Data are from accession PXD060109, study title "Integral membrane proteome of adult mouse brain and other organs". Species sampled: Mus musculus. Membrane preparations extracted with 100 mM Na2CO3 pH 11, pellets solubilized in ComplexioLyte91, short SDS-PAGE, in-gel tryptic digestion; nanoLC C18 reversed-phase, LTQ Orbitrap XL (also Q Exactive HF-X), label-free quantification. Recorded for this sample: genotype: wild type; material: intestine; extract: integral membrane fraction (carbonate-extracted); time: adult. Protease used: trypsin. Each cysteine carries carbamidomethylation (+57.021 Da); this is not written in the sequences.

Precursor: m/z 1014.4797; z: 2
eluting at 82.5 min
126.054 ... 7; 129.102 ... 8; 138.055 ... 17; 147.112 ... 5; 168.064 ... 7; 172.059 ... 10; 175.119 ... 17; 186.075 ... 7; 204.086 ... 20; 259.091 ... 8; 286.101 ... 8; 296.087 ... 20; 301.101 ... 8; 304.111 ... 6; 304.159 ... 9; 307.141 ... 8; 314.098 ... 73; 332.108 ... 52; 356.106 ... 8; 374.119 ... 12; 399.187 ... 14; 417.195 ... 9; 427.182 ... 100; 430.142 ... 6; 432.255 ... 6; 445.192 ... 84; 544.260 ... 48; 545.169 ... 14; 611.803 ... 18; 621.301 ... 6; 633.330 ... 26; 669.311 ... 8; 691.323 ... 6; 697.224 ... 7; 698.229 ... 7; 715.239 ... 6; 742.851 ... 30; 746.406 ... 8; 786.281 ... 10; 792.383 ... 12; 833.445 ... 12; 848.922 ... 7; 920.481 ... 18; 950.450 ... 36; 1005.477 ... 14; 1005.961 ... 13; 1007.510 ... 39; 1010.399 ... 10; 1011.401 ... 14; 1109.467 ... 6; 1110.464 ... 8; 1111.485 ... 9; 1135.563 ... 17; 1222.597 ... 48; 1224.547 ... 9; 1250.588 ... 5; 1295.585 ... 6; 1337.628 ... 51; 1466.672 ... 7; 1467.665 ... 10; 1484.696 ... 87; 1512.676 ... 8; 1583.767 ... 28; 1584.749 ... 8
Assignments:
y1 175.12
y2 304.16
y3 432.26
y5 633.33
y6 746.41
y7 833.45
y8 920.48
y9 1007.51
y10 1135.56
y11 1222.60
y11++ 611.80
y12 1337.63
y12++ 669.31
y13 1484.70
y13++ 742.85
y14 1583.77
y14++ 792.38
y15++ 848.92
b3 332.11
b4 445.19
b5 544.26
b6 691.32
y13-H2O 1466.67
y13-NH3 1467.67
b3-H2O 314.10
b4-H2O 427.18
a3 304.11
a4 417.20
precursor-H2O++ 1005.48
precursor-NH3++ 1005.96
Best candidate: [Formyl]-ESSLVFDSQSSSISNKER (85%)
Molecular formula: C83H134N24O35
Calculated mass: 2026.9443 Da
Error: +0.2 ppm
Species: Mus musculus
Precursor neutral mass: 2026.945 Da